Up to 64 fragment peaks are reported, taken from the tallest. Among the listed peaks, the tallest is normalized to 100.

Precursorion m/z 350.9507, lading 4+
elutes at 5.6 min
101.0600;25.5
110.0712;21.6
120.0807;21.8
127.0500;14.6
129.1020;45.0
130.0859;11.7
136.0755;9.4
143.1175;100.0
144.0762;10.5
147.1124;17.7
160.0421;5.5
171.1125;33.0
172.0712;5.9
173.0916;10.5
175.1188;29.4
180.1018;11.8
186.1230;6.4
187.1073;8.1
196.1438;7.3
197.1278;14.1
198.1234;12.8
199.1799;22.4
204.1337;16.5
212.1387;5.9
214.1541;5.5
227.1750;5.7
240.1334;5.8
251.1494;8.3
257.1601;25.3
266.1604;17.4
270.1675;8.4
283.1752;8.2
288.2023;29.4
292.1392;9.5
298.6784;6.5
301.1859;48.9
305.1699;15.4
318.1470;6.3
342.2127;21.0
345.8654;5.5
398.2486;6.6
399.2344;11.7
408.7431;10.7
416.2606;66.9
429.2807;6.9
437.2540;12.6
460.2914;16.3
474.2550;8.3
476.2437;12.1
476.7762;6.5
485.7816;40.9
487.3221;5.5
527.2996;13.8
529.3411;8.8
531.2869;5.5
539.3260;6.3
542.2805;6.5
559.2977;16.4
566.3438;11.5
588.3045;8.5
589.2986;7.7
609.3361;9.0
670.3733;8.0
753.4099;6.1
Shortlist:
- IGIM(ox)PGHIHKPGK (prob. 0.99)
Modifications: oxidation on M4 | Chemical formula: C63H105N19O15S | Calculated mass: 1399.7758 Da | Intensity explained: 46% | Precursor neutral mass: 1399.774 Da
Ions assigned:
101.0600;25.5 [unknown]
110.0712;21.6 [immonium H]
120.0807;21.8 [unknown]
127.0500;14.6 [unknown]
129.1020;45.0 [y1-H2O]
130.0859;11.7 [y1-NH3]
136.0755;9.4 [unknown]
143.1175;100.0 [a2]
144.0762;10.5 [unknown]
147.1124;17.7 [y1]
160.0421;5.5 [unknown]
171.1125;33.0 [b2]
172.0712;5.9 [unknown]
173.0916;10.5 [unknown]
175.1188;29.4 [unknown]
180.1018;11.8 [unknown]
186.1230;6.4 [y2-H2O]
187.1073;8.1 [y2-NH3]
196.1438;7.3 [unknown]
197.1278;14.1 [unknown]
198.1234;12.8 [unknown]
199.1799;22.4 [unknown]
204.1337;16.5 [y2]
212.1387;5.9 [unknown]
214.1541;5.5 [unknown]
227.1750;5.7 [unknown]
240.1334;5.8 [unknown]
251.1494;8.3 [unknown]
257.1601;25.3 [unknown]
266.1604;17.4 [unknown]
270.1675;8.4 [unknown]
283.1752;8.2 [y3-H2O]
288.2023;29.4 [unknown]
292.1392;9.5 [int. PGH]
298.6784;6.5 [unknown]
301.1859;48.9 [y3]
305.1699;15.4 [unknown]
318.1470;6.3 [int. GIM(ox)]
342.2127;21.0 [unknown]
345.8654;5.5 [unknown]
398.2486;6.6 [unknown]
399.2344;11.7 [unknown]
408.7431;10.7 [y7++]
416.2606;66.9 [unknown]
429.2807;6.9 [y4]
437.2540;12.6 [y8++]
460.2914;16.3 [unknown]
474.2550;8.3 [unknown]
476.2437;12.1 [unknown]
476.7762;6.5 [unknown]
485.7816;40.9 [y9++]
487.3221;5.5 [unknown]
527.2996;13.8 [y10-CH4SO++]
529.3411;8.8 [unknown]
531.2869;5.5 [unknown]
539.3260;6.3 [unknown]
542.2805;6.5 [int. PGHIH]
559.2977;16.4 [y10++]
566.3438;11.5 [y5]
588.3045;8.5 [unknown]
589.2986;7.7 [unknown]
609.3361;9.0 [unknown]
670.3733;8.0 [int. PGHIHK]
753.4099;6.1 [unknown]

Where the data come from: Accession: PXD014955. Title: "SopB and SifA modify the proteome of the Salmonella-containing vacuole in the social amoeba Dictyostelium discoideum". Species listed for the study: Dictyostelium discoideum and Salmonella enterica subsp. enterica serovar Typhimurium str. 14028S. Sample details: fraction: gel slice 7. Proteins were subjected to digestion with trypsin. Recorded with HCD fragmentation (instrument: Q Exactive).